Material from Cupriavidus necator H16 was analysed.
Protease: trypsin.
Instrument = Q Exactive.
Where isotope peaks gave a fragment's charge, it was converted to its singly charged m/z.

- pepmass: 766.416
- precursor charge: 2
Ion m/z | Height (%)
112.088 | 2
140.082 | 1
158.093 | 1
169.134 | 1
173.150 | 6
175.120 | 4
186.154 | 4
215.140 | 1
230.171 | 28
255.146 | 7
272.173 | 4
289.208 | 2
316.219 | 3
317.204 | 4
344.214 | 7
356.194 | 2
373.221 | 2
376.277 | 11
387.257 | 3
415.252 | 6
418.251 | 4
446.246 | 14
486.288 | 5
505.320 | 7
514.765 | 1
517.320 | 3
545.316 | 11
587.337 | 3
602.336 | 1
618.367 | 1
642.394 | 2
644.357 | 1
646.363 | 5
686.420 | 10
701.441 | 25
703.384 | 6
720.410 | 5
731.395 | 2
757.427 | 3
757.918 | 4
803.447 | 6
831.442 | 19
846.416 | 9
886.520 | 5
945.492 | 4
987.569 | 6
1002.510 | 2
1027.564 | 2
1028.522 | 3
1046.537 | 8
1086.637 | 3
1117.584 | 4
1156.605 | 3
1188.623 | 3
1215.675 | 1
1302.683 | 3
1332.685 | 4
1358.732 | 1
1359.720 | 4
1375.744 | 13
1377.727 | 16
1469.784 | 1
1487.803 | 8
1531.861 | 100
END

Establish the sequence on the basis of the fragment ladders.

The precursor ion at m/z 766.416 carries charge 2+, so its neutral mass is 1530.817 Da.

The y ladder begins at 19.018 (water plus a proton) and is read from the C-terminus:
y1 175.120: +156.102 = R
y2 272.173: +97.053 = P
y3 373.221: +101.048 = T
y? 686.420: +313.199 = unidentified residues
y? 1117.584: +431.164 = unidentified residues
y? 1188.623: +71.039 = A
What remains between the final y ion and the whole peptide (MH+)? 343.20 = N with the terminal +229.16

b ions read from the N-terminal end; the starting point is a proton (1.007):
b1 344.214: +343.207 = N with the terminal +229.16
b2 415.252: +71.038 = A
b3 486.288: +71.036 = A
b4 587.337: +101.049 = T
b5 644.357: +57.020 = G
b6 731.395: +87.038 = S
b7 846.416: +115.021 = D
b8 945.492: +99.076 = V
b9 1046.537: +101.045 = T

Across the two ladders, b 1046.537 to the complement of y 373.221: 113.07 = L/I

Matched to [TMT6plex]-NAATGSDVTITPR, 1530.820 Da calc. The masses do not tell L from I, so that choice is not read from the ladders.

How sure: secure, 99%
Peaks accounted for: {"112.088": "R-NH3 immonium", "158.093": "y(1)-NH3", "175.120": "y(1)", "230.171": "intact tag", "255.146": "y(2)-NH3", "272.173": "y(2)", "316.219": "a(1)", "344.214": "b(1)", "356.194": "y(3)-NH3", "373.221": "y(3)", "387.257": "a(2)", "415.252": "b(2)", "486.288": "b(3)", "587.337": "b(4)", "644.357": "b(5)", "686.420": "y(6)", "731.395": "b(6)", "846.416": "b(7)", "945.492": "b(8)", "1028.522": "b(9)-H2O", "1046.537": "b(9)", "1117.584": "y(11)", "1188.623": "y(12)"}